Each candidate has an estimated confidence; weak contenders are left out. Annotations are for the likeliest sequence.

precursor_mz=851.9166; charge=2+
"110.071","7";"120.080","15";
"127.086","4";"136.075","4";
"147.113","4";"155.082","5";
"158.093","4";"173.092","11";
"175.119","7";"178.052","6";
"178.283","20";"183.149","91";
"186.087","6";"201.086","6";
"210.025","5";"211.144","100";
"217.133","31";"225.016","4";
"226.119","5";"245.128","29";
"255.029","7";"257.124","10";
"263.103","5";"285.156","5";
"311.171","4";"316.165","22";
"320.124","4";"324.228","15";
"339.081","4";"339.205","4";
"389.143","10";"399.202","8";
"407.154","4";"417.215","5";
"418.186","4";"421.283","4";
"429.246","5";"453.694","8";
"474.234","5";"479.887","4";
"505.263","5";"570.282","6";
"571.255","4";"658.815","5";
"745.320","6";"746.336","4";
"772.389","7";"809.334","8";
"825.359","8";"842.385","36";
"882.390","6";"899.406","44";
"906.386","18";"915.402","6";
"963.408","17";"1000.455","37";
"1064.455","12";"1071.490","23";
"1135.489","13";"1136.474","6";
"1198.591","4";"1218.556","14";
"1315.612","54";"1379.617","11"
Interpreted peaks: y1 = 175.12; y6 = 809.33; y7 = 906.39; y7 2+ = 453.69; y8 = 963.41; y9 = 1064.46; y10 = 1135.49; y12 = 1379.62; b2 = 211.14; b3 = 324.23; b4 = 421.28; y1-NH3 = 158.09; y3-CH4SO = 418.19; y7-CH4SO = 842.39; y8-CH4SO = 899.41; y9-CH4SO = 1000.46; y10-CH4SO = 1071.49; y11-CH4SO = 1218.56; y12-CH4SO = 1315.61; a2 = 183.15; int PFA = 316.17; int PFAT = 417.22; int PFATG = 474.23; immonium F = 120.08
Top hit: PLLPFATGPPTEC[Carbamidomethyl]M[Oxidation]R
Confidence: probable, 95%
Other possibilities: PLLPFATGPP[Oxidation]TEC[Carbamidomethyl]MR (unlikely, 5%)
The peaks do not settle the modification site.
PTMs: carbamidomethylation on C13 and oxidation on M14; Formula: C75H119N19O22S2; Theoretical neutral mass: 1701.8218 Da; Matched intensity: 66%; Bond coverage: 9 of 14; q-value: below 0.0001; Protein match: Peroxidasin homolog (PXDN, Q92626); Taxon: Homo sapiens; Residues the ladder does not order: P1-L2, P10-M14

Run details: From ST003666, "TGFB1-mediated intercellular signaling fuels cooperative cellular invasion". Organism(s): Homo sapiens. Conditions of this sample: material: conditioned medium; strain: follower subpopulation. The sample was digested using trypsin. Spectra were recorded on Thermo Orbitrap Fusion Lumos Tribrid using HCD fragmentation.